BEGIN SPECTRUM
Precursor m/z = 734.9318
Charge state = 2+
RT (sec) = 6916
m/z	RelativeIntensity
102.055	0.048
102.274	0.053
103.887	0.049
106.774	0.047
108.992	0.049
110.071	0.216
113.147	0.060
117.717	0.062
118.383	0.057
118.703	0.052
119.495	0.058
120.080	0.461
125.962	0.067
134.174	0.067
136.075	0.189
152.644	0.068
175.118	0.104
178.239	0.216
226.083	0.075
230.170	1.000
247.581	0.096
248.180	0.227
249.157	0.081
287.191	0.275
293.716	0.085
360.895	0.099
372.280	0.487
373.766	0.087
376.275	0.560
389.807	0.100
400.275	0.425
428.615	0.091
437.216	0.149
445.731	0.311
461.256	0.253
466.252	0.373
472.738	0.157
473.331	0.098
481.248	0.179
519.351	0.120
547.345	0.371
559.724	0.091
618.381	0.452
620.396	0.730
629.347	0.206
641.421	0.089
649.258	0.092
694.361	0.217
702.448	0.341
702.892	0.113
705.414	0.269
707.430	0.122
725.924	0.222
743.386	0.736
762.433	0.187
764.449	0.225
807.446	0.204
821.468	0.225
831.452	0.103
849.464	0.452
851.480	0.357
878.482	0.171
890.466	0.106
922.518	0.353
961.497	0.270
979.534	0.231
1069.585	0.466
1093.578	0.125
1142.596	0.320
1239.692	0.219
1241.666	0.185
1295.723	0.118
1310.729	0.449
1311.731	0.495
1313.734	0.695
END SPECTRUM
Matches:
  [TMT6plex]-GIFASGSPFK[TMT6plex] (99%)
Elemental formula: C64[13C]8H111N13[15N]2O17 | Precursor error: -0.1 ppm | Intensity explained: 46% | Bond coverage: 8 of 9 | Protein match: Malic enzyme (ME3, A0ABI7YKI8) | Protein positions: 561-570 | Species: Felis catus | Order not shown by the fragments: P8-F9
What each peak is:
| m/z | ion |
|---|---|
| 120.080 | Imm-F |
| 230.170 | cleaved tag |
| 287.191 | b1 |
| 372.280 | a2 |
| 376.275 | y1 |
| 400.275 | b2 |
| 519.351 | a3 |
| 547.345 | b3 |
| 618.381 | b4 |
| 620.396 | y3 |
| 705.414 | b5 |
| 707.430 | y4 |
| 725.924 | precursor-H2O++ |
| 762.433 | b6 |
| 764.449 | y5 |
| 821.468 | a7 |
| 831.452 | b7-H2O |
| 849.464 | b7 |
| 851.480 | y6 |
| 922.518 | y7 |
| 1069.585 | y8 |
| 1093.578 | b9 |

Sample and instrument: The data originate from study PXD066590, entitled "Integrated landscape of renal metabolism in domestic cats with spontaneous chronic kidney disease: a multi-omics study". The biological material was derived from Felis catus. Sample conditions: material: kidney medulla. The digesting enzyme was trypsin. Instrument | Orbitrap Fusion Lumos.